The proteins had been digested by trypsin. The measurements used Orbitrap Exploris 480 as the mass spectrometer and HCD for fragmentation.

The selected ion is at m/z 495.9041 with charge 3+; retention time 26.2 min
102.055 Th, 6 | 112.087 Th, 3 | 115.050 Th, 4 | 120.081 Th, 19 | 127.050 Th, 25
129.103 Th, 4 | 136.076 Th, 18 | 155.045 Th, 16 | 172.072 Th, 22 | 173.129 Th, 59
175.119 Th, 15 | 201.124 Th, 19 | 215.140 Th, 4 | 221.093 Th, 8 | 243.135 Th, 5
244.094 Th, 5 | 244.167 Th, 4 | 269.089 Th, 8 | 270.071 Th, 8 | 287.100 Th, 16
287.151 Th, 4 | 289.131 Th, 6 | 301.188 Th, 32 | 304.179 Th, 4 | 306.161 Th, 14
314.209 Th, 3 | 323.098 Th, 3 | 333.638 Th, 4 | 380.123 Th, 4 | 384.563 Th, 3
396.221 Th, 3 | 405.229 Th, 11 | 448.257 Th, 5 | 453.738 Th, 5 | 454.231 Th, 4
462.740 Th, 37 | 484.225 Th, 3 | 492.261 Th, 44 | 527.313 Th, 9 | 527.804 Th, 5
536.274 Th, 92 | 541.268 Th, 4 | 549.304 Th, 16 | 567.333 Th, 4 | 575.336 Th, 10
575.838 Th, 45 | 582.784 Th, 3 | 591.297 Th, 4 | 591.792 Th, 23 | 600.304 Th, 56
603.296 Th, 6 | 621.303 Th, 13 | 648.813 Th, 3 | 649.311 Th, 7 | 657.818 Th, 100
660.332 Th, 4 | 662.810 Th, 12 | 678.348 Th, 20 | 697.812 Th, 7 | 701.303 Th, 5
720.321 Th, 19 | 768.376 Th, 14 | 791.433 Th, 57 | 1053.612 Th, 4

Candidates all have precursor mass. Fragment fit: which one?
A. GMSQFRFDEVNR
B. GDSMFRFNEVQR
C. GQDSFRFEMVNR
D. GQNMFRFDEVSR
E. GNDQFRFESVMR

E fits best. The counts of b and y ions that match are 2 for A, 1 for B, 2 for C, 1 for D and 12 for E.

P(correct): 99%
Fragment ions:
mz,ion
175.119,y1
306.161,y2
405.229,y3
492.261,y4
621.303,y5
768.376,y6
462.740,y7(2+)
536.274,y8(2+)
600.304,y9(2+)
657.818,y10(2+)
172.072,b2
287.100,b3
289.131,y2-NH3
603.296,y5-H2O
453.738,y7-H2O(2+)
454.231,y7-NH3(2+)
591.297,y9-H2O(2+)
591.792,y9-NH3(2+)
648.813,y10-H2O(2+)
649.311,y10-NH3(2+)
155.045,b2-NH3
269.089,b3-H2O
270.071,b3-NH3
701.303,b6-NH3
244.094,int(DQ)
304.179,int(FR)
102.055,imm(E)
112.087,imm(R-NH3)
120.081,imm(F)
Likely co-fragmented peptide: SILETFPGK (2+), giving b2 201.124, y3 301.188, b3 314.209, y4 448.257, y5 549.304, y6 678.348, y7 791.433